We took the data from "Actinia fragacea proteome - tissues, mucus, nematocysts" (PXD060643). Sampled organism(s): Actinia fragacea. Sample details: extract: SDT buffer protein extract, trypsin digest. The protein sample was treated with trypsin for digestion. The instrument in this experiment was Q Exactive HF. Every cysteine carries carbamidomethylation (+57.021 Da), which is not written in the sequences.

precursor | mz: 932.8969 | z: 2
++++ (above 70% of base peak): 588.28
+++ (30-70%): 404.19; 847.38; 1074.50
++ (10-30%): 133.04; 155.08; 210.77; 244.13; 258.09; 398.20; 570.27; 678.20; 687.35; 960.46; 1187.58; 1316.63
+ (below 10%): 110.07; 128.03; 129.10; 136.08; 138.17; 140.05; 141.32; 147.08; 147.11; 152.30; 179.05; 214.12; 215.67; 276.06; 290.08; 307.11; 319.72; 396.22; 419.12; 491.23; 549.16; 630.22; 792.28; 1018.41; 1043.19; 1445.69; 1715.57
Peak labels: 129.10 = y1-18, 133.04 = imm C(cam), 147.11 = y1, 258.09 = int PC, 276.06 = int DC, 290.08 = int CE, 404.19 = y3, 419.12 = int CEE, 491.23 = y4, 549.16 = b5, 570.27 = y5-18, 588.28 = y5, 678.20 = b6, 687.35 = y6, 847.38 = y7, 960.46 = y8, 1018.41 = b9, 1074.50 = y9, 1187.58 = y10, 1316.63 = y11
Interpretation: GSDCEEINLCVPSPCK
Match confidence: 99%
Mods: only the fixed ones
Monoisotopic mass: 1863.7801 Da
Precursor error: -0.5 ppm
Matched intensity: 66%
Bonds covered: 10 of 15
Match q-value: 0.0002
Protein: Fibropellin-1-like (LOC116299776, A0A6P8I8G8)
Observed mass: 1863.779 Da
Order not fixed by the main ion series: G1-E5, P14-C15